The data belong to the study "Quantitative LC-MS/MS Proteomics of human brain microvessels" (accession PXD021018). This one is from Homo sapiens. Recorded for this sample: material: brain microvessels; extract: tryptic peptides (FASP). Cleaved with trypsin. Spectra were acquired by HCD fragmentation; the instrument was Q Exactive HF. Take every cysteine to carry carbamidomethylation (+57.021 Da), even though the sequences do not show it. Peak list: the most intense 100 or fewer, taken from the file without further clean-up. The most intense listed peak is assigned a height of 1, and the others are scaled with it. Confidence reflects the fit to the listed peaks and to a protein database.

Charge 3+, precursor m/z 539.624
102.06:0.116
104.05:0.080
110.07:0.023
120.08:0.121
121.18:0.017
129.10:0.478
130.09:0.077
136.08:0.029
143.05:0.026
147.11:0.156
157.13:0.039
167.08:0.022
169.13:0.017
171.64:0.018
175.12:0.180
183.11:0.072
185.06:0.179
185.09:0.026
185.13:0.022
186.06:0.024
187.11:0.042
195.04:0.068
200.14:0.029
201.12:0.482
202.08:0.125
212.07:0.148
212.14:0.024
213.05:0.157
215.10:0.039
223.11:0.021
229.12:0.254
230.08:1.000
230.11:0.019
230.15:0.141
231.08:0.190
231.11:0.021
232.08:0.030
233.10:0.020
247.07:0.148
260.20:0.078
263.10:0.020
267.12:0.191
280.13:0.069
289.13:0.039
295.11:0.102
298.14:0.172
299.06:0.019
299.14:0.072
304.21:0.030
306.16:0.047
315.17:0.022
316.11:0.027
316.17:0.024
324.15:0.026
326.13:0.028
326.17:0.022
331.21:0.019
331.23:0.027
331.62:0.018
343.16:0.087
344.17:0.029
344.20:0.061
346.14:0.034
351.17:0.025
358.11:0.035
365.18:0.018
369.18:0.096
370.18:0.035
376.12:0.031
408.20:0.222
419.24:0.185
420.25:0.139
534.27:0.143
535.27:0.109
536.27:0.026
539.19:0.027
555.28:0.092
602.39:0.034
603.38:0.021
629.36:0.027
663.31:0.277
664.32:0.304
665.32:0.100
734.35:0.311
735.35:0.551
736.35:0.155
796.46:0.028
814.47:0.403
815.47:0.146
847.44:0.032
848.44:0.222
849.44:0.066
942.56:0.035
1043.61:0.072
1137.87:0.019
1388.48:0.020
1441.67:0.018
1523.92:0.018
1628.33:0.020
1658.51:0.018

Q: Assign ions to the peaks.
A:
ion	m/z
y1	147.11
y2	260.20
y3	331.23
y6	602.39
y8	814.47
y9	942.56
y10	1043.61
y12++	629.36
b2	229.12
y1-H2O	129.10
y1-NH3	130.09
y8-H2O	796.46
a2	201.12
E immonium	102.06
M immonium	104.05
y8 iso1	815.47

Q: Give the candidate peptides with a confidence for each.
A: VEMDVTKPDLSAALK - 99%

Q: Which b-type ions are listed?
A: b2.

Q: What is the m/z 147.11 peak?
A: m/z 147.11 is identified as y1, representing the last residue (K), charge 1+.

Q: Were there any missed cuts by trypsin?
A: No.